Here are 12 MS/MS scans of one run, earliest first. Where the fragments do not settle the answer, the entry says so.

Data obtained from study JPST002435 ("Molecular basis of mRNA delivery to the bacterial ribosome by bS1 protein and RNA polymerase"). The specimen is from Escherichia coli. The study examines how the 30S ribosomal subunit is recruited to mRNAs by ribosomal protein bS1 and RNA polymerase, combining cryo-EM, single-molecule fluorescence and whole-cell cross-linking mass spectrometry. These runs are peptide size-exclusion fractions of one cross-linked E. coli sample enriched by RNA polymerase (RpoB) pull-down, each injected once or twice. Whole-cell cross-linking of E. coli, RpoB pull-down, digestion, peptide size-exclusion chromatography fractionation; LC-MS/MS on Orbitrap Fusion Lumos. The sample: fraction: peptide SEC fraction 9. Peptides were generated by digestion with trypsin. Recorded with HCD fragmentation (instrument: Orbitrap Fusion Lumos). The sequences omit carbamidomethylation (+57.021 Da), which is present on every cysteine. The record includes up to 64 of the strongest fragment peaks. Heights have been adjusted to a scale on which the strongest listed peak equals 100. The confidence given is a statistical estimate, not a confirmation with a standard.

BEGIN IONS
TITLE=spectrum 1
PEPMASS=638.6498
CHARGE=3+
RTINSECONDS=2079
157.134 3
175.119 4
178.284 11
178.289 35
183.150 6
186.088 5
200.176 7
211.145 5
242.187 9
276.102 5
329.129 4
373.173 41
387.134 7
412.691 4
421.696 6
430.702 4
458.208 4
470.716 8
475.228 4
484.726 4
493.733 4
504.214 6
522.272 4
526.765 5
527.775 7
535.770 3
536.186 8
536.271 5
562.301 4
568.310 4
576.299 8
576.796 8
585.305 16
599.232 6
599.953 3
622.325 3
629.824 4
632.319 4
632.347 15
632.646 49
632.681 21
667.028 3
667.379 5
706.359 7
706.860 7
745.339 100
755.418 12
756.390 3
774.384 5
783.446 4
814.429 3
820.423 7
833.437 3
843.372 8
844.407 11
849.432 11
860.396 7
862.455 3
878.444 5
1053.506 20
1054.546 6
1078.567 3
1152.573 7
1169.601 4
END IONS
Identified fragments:
  183.15 internal PL-CO
  211.15 internal PL
  276.10 b2
  373.17 y6^2
  387.13 b3-NH3
  421.70 b8-H2O^2
  430.70 b8^2
  470.72 b9-NH3^2
  526.77 b10-H2O^2
  527.78 y9^2
  535.77 b10^2
  576.30 b11-H2O^2
  576.80 b11-NH3^2
  585.31 b11^2
  599.23 internal PE[Methyl]END
  632.65 parent-H2O^3
  706.36 y13^2
  706.86 y13^2 iso1
  745.34 y6
  843.37 b8-NH3
  844.41 y7
  860.40 b8
  1053.51 b10-NH3
  1054.55 y9
  1152.57 b11-NH3
  1169.60 b11
Candidate: QM[Oxidation]QVGGKDPLVPE[Methyl]ENDK
Certainty: 0.15
Other possibilities: QM[Oxidation]QVGGKDPLVPEE[Methyl]NDK [0.15]; QM[Oxidation]QVGGKDPLVPEEND[Methyl]K [0.05]; something unlisted [0.65]

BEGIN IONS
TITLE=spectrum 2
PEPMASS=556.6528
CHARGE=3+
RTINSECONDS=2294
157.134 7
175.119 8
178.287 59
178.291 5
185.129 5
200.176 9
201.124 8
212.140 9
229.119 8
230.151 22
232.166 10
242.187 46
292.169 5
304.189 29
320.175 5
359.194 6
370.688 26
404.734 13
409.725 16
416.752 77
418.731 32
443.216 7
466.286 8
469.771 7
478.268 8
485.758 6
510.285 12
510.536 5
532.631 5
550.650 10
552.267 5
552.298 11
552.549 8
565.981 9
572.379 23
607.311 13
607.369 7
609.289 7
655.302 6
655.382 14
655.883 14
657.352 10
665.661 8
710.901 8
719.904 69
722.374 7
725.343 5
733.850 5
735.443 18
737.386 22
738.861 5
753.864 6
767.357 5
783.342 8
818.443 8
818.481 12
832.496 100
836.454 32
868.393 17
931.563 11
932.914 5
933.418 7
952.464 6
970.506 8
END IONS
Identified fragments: no ion series assigned
Candidate: unidentified

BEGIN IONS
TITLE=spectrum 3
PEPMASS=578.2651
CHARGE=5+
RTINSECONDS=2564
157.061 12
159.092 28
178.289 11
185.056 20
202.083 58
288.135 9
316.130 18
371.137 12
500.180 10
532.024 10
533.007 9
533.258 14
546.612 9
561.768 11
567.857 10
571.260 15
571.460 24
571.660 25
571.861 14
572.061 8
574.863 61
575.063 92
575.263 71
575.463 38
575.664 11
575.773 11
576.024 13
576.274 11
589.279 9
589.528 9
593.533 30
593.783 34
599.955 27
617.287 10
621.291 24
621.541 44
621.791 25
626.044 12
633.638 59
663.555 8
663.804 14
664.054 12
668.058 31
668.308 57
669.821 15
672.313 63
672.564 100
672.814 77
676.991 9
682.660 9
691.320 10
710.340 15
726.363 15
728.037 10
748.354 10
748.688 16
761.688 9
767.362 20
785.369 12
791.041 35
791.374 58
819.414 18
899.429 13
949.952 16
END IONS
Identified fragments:
  159.09 imm W
  185.06 b2-NH3
  202.08 b2
  371.14 b3-NH3
  500.18 b4-NH3
  546.61 y14^3
  574.86 parent-NH3^5
  575.06 parent-NH3^5 iso1
  575.26 parent-NH3^5 iso2
  575.46 parent-NH3^5 iso3
  599.96 y15^3
  633.64 y16^3
  669.82 y11^2
  682.66 y17^3
  710.34 y18^3
  726.36 y12^2
  748.35 y19^3
  748.69 y19^3 iso1
  767.36 y20^3
  791.04 y21^3
  791.37 y21^3 iso1
  819.41 y14^2
  899.43 y15^2
  949.95 y16^2
Candidate: SNWEAGNT[Dehydrated]FTCSVLHEGLHNHHTEK
Certainty: 0.25
Other possibilities: SNWE[Dehydrated]AGNTFTCSVLHEGLHNHHTEK [0.10]; something unlisted [0.65]

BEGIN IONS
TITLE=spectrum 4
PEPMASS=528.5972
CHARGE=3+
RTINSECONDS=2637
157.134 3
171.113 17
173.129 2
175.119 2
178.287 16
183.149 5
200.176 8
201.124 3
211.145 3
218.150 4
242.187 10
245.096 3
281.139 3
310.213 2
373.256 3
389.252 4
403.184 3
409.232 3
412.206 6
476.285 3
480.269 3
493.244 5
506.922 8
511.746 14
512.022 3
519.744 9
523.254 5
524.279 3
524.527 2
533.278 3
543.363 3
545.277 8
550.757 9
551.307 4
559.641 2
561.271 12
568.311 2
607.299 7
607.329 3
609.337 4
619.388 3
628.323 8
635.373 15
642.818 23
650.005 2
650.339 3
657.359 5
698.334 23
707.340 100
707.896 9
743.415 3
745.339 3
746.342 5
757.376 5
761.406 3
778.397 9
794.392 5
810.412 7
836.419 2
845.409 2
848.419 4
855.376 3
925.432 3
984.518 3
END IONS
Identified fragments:
  171.11 b2
  201.12 y2-NH3
  218.15 y2
  493.24 y8^2
  550.76 y9^2
  607.30 y10^2
  642.82 y11^2
  698.33 y12-H2O^2
  707.34 y12^2
  848.42 y7
Candidate: AVEALDHCVE[Methyl]EVAK
Certainty: 0.45
Other possibilities: AVEALDHCVEE[Methyl]VAK [0.45]

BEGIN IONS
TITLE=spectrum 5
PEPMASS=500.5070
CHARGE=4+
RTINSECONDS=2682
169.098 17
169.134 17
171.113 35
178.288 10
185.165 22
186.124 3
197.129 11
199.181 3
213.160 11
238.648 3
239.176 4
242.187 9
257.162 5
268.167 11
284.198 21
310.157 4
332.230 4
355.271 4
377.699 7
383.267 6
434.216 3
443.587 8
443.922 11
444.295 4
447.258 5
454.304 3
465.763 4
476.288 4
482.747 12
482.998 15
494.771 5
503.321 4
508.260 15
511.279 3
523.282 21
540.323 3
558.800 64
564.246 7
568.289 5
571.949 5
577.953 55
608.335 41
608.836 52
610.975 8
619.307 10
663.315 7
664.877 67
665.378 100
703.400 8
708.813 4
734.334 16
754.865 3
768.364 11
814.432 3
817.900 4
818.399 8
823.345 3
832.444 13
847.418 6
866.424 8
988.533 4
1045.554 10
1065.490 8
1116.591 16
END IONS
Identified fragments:
  169.10 b2
  268.17 b3
  310.16 y6^2
  332.23 y3
  447.26 y4
  482.75 y18^4
  483.00 y18^4 iso1
  511.28 b10^2
  577.95 y16^3
  610.98 y17^3
  619.31 y6
  734.33 y7
  768.36 y14^2
  817.90 y15^2
  818.40 y15^2 iso1
  847.42 y8
  866.42 y16^2
  1065.49 y10
Candidate: APVPVYAHVSMIN[Deamidated]GDDGKK
Certainty: 0.99
Chemical formula: C88H139N23O28S
Monoisotopic mass: 1997.9881 Da
Intensity explained: 23%
Bond coverage: 12 of 18

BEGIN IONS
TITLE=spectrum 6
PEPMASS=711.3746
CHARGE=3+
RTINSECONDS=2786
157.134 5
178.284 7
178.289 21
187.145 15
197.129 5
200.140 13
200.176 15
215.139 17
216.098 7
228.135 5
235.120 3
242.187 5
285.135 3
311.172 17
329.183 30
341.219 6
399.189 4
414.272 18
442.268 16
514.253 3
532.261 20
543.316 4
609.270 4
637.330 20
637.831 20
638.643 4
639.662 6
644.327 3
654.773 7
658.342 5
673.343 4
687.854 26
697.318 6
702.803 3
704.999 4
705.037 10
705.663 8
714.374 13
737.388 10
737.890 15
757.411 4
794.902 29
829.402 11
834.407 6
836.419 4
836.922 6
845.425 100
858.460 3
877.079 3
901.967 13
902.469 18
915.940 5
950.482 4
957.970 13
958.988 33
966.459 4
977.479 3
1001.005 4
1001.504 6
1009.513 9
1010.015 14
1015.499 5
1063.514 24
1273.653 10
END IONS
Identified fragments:
  187.15 a2
  197.13 b2-H2O
  200.14 internal NI-CO
  215.14 b2
  216.10 internal TN
  228.14 internal NI
  235.12 internal PH
  311.17 b3-H2O
  329.18 b3
  341.22 y3
  414.27 a4
  442.27 b4
  532.26 y9^2
  543.32 b5
  637.33 y11^2
  637.83 y11^2 iso1
  639.66 y17^3
  658.34 b6
  673.34 y18^3
  687.85 y12^2
  705.04 parent-H2O^3
  714.37 y6
  737.39 y13^2
  737.89 b14^2
  757.41 b7
  794.90 y14^2
  829.40 y7
  836.42 y15-H2O^2
  836.92 y15-H2O^2 iso1
  845.43 y15^2
  858.46 b8
  901.97 y16^2
  902.47 y16^2 iso1
  950.48 y17-NH3^2
  958.99 y17^2
  966.46 y8
  1001.01 y18-NH3^2
  1001.50 y18-NH3^2 iso1
  1009.51 y18^2
  1010.02 y18^2 iso1
  1063.51 y9
  1273.65 y11
Candidate: ITNITDVTPIPHN[Deamidated]GCRPPK selected as M+1
Certainty: 0.90
Chemical formula: C92H151N27O29S
Monoisotopic mass: 2130.0892 Da
Intensity explained: 82%
Bond coverage: 14 of 18

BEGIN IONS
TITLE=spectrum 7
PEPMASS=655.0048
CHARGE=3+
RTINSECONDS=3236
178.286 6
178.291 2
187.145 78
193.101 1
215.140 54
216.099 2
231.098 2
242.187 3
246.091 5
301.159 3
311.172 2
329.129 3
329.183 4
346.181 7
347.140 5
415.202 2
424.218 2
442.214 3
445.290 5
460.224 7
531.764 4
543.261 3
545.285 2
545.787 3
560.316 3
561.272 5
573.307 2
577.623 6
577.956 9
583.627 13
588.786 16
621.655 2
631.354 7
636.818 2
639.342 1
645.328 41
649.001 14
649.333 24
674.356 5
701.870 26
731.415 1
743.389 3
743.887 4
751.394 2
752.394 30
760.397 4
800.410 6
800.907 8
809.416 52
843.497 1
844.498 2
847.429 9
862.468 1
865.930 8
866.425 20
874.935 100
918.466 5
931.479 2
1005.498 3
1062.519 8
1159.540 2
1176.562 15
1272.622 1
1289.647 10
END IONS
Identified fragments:
  187.15 a2
  215.14 b2
  216.10 internal NT
  246.09 internal MN
  311.17 internal NTI-H2O
  329.13 internal MNT-H2O
  329.18 internal NTI
  346.18 b3
  347.14 internal MNT
  424.22 y8^2
  442.21 b4-H2O
  445.29 y4
  460.22 b4
  531.76 y11^2
  543.26 b5-H2O
  560.32 y5
  561.27 b5
  583.63 y17^3
  588.79 y12^2
  631.35 y6
  636.82 y13-NH3^2
  645.33 y13^2
  649.00 parent-H2O^3
  649.33 parent-NH3^3
  674.36 b6
  701.87 y14^2
  743.39 y15-H2O^2
  743.89 y15-NH3^2
  752.39 y15^2
  760.40 y7
  800.41 y16-H2O^2
  800.91 y16-NH3^2
  809.42 y16^2
  847.43 y8
  865.93 y17-H2O^2
  866.43 y17-NH3^2
  874.94 y17^2
  918.47 y9
  931.48 y18^2
  1005.50 y10
  1062.52 y11
  1159.54 y12-NH3
  1176.56 y12
  1272.62 y13-NH3
  1289.65 y13
Candidate: TLMNTIINGSASEADAARK
Certainty: 0.99
Chemical formula: C80H139N25O30S
Monoisotopic mass: 1961.9840 Da
Intensity explained: 92%
Bond coverage: 15 of 18

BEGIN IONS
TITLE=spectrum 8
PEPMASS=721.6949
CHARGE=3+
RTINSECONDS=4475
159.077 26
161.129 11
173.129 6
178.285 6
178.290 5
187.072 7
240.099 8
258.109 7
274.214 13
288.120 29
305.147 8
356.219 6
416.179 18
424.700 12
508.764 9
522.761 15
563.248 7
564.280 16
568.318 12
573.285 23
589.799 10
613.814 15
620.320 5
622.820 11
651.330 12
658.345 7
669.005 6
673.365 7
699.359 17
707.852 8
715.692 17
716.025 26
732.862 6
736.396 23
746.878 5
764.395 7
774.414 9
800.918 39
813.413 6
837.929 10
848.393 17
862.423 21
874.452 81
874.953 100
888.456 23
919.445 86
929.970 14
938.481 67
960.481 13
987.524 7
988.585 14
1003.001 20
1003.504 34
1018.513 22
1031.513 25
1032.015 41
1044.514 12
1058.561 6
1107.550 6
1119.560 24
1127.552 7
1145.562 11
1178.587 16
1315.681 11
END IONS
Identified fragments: no ion series assigned
Candidate: no peptide assigned

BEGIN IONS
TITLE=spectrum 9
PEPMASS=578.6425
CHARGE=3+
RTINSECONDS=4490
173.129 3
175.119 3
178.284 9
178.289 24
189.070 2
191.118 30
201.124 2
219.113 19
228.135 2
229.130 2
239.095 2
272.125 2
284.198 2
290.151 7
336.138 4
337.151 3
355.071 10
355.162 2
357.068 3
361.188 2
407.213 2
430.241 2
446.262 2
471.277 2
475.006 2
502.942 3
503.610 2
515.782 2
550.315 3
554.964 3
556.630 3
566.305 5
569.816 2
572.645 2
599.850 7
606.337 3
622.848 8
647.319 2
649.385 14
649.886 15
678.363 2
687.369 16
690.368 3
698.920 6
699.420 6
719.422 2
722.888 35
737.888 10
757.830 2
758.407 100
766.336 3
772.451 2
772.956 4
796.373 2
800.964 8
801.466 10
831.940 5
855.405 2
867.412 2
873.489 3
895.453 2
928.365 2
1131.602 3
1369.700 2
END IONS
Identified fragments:
  191.12 a2
  219.11 b2
  272.13 internal AAE
  290.15 b3
  361.19 b4
  446.26 y4
  515.78 y9^2
  554.96 y15^3
  566.31 y10^2
  622.85 y11^2
  678.36 y12-H2O^2
  687.37 y12^2
  722.89 y13^2
  758.41 y14^2
  831.94 y15^2
  1131.60 y10
Candidate: AFAAELTEALRDEGLK
Certainty: 0.99
Chemical formula: C76H124N20O26
Monoisotopic mass: 1732.8996 Da
Intensity explained: 54%
Bond coverage: 8 of 15

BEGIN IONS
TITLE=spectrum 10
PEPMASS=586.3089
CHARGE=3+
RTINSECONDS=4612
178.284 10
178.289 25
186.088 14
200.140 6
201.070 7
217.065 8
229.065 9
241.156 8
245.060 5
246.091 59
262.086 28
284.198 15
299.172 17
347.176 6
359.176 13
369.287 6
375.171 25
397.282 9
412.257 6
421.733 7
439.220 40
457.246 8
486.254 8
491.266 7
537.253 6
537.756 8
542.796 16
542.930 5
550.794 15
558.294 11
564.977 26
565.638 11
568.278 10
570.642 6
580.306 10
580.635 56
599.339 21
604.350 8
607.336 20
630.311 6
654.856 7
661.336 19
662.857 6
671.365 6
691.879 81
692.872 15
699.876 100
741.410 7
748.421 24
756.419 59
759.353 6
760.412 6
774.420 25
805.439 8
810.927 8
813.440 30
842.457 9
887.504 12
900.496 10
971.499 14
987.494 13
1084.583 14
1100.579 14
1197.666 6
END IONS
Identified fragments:
  200.14 y2-H2O
  229.07 b2-NH3
  246.09 b2
  299.17 internal IGQ
  359.18 b3
  412.26 internal IGQI
  550.79 y10^2
  564.98 parent-CH4SO^3
  580.31 parent-H2O^3
  580.64 parent-NH3^3
  607.34 y11^2
  662.86 y12-NH3^2
  671.37 y12^2
  699.88 y13^2
  756.42 y14^2
  813.44 y15^2
  987.49 y9
  1100.58 y10
Candidate: MNIGQILE[Methyl]THLGM[Oxidation]AAK
Certainty: 0.30
Other possibilities: something unlisted [0.70]

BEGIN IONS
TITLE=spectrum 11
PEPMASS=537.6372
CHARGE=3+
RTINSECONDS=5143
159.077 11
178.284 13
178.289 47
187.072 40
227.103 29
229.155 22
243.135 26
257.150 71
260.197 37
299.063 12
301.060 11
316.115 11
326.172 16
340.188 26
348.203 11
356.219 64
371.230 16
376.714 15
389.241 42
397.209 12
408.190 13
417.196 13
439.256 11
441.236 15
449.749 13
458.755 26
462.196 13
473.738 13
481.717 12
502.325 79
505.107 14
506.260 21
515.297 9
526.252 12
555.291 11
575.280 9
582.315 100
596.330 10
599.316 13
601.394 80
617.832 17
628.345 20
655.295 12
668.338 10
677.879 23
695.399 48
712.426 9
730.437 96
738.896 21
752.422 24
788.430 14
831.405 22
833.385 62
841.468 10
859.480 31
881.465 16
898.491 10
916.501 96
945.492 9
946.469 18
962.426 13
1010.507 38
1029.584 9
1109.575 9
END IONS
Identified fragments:
  159.08 internal GE-CO
  187.07 internal GE
  227.10 internal PE
  229.16 a2
  243.14 internal E[Methyl]V
  257.15 b2
  260.20 y2
  316.12 internal GEE
  326.17 internal VPE
  340.19 internal E[Methyl]VP
  356.22 b3
  371.23 y3-H2O
  389.24 y3
  397.21 internal PEIG
  439.26 internal VPEI
  449.75 y8-H2O^2
  458.76 y8^2
  502.33 y4
  515.30 y9^2
  526.25 internal PEIGE
  582.32 b5
  601.39 y5
  628.35 y11^2
  655.30 internal PEIGEE
  677.88 y12^2
  695.40 b6
  712.43 y6-H2O
  730.44 y6
  752.42 b7
  841.47 y7-H2O
  859.48 y7
  881.47 b8
  898.49 y8-H2O
  916.50 y8
  1010.51 b9
  1029.58 y9
  1109.58 b10
Candidate: IE[Methyl]VPEIGEEVIEIK
Certainty: 0.90
Chemical formula: C73H123N15O25
Monoisotopic mass: 1609.8815 Da
Intensity explained: 73%
Bond coverage: 10 of 13

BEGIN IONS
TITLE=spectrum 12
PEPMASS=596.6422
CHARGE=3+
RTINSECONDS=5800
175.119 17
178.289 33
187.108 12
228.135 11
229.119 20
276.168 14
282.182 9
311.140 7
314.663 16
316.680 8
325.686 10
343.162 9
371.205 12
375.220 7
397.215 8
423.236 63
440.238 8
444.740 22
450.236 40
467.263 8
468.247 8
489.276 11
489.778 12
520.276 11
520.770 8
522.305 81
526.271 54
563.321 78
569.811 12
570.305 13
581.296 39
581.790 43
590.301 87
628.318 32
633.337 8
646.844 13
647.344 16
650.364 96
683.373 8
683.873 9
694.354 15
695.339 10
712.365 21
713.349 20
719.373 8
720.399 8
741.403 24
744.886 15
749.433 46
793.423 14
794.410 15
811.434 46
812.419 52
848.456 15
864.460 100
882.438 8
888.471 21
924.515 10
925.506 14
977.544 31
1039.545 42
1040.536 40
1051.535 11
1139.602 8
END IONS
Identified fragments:
  175.12 y1
  314.66 y6^2
  371.21 y7^2
  440.24 y4
  444.74 y8^2
  526.27 y9^2
  581.30 y10-H2O^2
  581.79 y10-NH3^2
  590.30 y10^2
  628.32 y6
  646.84 y11^2
  647.34 y11^2 iso1
  719.37 b7-H2O
  741.40 y7
  744.89 y13^2
  882.44 b8-H2O
  888.47 y8
  1051.54 y9
Candidate: EGLN[Ammonia-loss]VLQYFISTHGAR
Certainty: 0.70
Other possibilities: something unlisted [0.30]